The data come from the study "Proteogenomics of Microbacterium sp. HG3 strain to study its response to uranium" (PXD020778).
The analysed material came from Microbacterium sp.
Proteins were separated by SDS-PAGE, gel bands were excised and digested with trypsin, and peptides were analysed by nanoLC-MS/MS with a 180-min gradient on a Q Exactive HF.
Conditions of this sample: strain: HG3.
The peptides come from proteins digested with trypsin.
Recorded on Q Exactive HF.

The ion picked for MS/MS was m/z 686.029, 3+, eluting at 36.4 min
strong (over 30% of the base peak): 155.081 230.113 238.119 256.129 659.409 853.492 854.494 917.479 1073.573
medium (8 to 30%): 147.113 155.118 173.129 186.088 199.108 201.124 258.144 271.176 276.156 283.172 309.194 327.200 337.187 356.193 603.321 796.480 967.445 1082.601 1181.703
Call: GPTVTQYEVEVGHGVKVEK - 90%
PTMs: none
Calculated mass: 2055.0637 Da
Explained intensity: 54%
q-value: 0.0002
Observed mass: 2055.065 Da
Fragment matches: 147.11 -> y1; 276.16 -> y2; 659.41 -> y6; 796.48 -> y7; 853.49 -> y8; 155.08 -> b2; 256.13 -> b3; 258.14 -> y2-H2O; 238.12 -> b3-H2O; 337.19 -> b4-H2O; 173.13 -> int. TV-CO; 199.11 -> int. PT; 201.12 -> int. TV; 230.11 -> int. TQ
Probably mixed in: AGGLGVSQVAQATGR, charge 2, m/z 686.37; its peaks: 186.09 -> b3; 356.19 -> b5; 603.32 -> y6; 917.48 -> y9; 1073.57 -> y11